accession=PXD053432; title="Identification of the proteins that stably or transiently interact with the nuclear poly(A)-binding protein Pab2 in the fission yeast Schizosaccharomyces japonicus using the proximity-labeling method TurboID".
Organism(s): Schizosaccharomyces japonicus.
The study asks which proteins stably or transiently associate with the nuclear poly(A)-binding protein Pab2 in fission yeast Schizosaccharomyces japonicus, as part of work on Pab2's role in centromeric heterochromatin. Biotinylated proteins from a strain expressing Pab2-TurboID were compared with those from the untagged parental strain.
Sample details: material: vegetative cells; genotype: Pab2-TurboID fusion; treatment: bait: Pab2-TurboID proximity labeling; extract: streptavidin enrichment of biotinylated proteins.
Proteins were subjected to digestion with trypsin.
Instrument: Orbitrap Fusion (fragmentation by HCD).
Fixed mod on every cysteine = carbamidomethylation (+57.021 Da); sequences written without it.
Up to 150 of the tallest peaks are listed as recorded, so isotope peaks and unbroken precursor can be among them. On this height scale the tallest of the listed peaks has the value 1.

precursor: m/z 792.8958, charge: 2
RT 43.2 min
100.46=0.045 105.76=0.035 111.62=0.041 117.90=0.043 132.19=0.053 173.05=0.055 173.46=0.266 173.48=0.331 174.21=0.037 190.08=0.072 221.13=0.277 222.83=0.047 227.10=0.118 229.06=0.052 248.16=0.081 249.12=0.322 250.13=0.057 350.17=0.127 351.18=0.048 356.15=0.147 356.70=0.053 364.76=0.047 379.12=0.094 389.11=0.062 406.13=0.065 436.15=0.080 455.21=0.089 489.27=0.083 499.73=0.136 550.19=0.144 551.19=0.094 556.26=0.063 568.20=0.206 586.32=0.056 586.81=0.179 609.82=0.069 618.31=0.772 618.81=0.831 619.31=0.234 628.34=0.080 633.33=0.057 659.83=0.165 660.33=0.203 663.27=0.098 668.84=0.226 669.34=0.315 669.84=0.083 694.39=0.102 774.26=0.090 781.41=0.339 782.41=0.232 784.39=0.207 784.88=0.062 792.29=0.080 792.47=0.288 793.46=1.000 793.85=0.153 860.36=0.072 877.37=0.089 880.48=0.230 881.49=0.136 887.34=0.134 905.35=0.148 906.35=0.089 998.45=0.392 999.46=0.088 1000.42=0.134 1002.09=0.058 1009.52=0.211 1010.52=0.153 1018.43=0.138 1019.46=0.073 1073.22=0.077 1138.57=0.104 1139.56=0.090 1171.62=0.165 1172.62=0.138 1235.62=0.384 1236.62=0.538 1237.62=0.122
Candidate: TFTPEEVSSM[Oxidation]VLTK [confident]
Monoisotopic mass: 1583.7753 Da | Precursor error: +1.1 ppm | Share of listed intensity explained: 53% | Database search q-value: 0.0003 | Neutral mass: 1583.777 Da
Interpreted peaks:
a2	221.13
y2	248.16
b2	249.12
b2 13C	250.13
b3	350.17
b3 13C	351.18
internal-PEE	356.15
internal-PEEV	455.21
y11++	618.31
y11++ 13C	618.81
y11++ 13C2	619.31
y12-H2O++	659.83
y12-H2O++ 13C	660.33
y12++	668.84
y12++ 13C	669.34
y12++ 13C2	669.84
y6	694.39
y7	781.41
y7 13C	782.41
p-NH3++	784.39
y8	880.48
y8 13C	881.49
y9	1009.52
y9 13C	1010.52
y10	1138.57
y11-CH4SO	1171.62
y11-CH4SO 13C	1172.62
y11	1235.62
y11 13C	1236.62
y11 13C2	1237.62